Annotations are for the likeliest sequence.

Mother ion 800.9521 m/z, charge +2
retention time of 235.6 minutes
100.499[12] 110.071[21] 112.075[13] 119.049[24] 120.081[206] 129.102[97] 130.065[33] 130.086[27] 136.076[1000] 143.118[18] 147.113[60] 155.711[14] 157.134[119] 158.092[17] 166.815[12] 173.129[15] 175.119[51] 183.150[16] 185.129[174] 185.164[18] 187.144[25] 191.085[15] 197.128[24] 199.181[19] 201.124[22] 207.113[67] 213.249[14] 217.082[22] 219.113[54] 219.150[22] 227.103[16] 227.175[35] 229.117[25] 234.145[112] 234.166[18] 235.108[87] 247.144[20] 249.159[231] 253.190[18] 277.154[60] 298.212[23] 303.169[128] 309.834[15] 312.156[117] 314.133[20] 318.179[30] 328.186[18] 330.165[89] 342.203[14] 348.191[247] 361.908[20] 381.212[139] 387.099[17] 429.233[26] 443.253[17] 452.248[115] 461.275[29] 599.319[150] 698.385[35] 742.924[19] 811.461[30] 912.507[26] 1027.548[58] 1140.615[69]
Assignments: 120.081 -> F immonium | 129.102 -> y1-H2O | 130.086 -> y1-NH3 | 136.076 -> Y immonium | 147.113 -> y1 | 157.134 -> a2 | 185.129 -> b2 | 199.181 -> int IL-CO | 201.124 -> int LD-CO | 207.113 -> int AY-CO | 217.082 -> int DT | 219.113 -> int FA | 219.150 -> int VF-CO | 227.175 -> int IL | 229.117 -> int LD | 234.145 -> y2 | 235.108 -> int AY | 247.144 -> int VF | 249.159 -> int YI-CO | 277.154 -> int YI | 312.156 -> int LDT-H2O | 318.179 -> int VFA | 330.165 -> int LDT | 342.203 -> int ILD | 348.191 -> b3 | 381.212 -> y3 | 429.233 -> int DTLV | 452.248 -> y4 | 461.275 -> b4 | 599.319 -> y5 | 698.385 -> y6 | 811.461 -> y7 | 912.507 -> y8 | 1027.548 -> y9 | 1140.615 -> y10
Possible peptides:
#1 LAYILDTLVFAFSK (very high, 99%)
Formula: C79H121N15O20
Theoretical neutral mass: 1599.8912 Da
Precursor error: -1.0 ppm
Intensity explained: 84%
Protein: Transportin-1 (TNPO1, Q92973)
Protein positions: 527-540
Taxon: Homo sapiens
Observed mass: 1599.890 Da
Order not shown by the fragments: L1-A2

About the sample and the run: The sample is from Homo sapiens. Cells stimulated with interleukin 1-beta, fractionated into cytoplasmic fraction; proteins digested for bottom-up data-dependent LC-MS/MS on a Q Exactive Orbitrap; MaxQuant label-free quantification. Recorded for this sample: strain: HUVEC (primary human umbilical vein endothelial cells); material: endothelial cells; treatment: interleukin 1-beta; extract: cytoplasmic fraction; method: Q Exactive, data-dependent acquisition, label-free. Precursor fragmentation: HCD.